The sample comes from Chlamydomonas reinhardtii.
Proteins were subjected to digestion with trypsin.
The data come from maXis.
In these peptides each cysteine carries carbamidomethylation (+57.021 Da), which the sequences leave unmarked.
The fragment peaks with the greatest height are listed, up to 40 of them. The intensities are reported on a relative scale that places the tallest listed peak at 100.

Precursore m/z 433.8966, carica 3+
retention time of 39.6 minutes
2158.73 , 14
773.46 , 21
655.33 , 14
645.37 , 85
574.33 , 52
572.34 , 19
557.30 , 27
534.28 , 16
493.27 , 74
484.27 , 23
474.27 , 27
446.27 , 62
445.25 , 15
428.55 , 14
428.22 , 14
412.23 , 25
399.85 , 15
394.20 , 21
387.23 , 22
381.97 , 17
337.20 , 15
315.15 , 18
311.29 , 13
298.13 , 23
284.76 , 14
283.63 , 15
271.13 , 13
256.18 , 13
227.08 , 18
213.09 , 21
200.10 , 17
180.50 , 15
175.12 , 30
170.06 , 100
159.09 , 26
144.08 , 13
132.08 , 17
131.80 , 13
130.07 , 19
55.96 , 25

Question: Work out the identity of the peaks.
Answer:
W immonium 159.09
y1 175.12
int AQ 200.10
int PD 213.09
b3 315.15
y7^2 387.23
precursor-NH3^3 428.22
precursor-NH3^3 isotope 428.55
y4 446.27
y9-H2O^2 484.27
y9^2 493.27
y11^2 557.30
y5 574.33
y6 645.37
b6 655.33
y7 773.46

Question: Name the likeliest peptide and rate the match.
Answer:
1. WGAPDKAQGITR [near certain]

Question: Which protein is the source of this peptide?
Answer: Uncharacterized protein (CHLRE_17g718650v5, A0A2K3CQ53), residues 51 to 62.

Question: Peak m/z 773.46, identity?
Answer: mz=773.46; ion=y7; description=the last 7 residues (KAQGITR), charge 1+

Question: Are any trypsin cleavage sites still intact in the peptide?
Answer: 1; cleavage was missed after K6.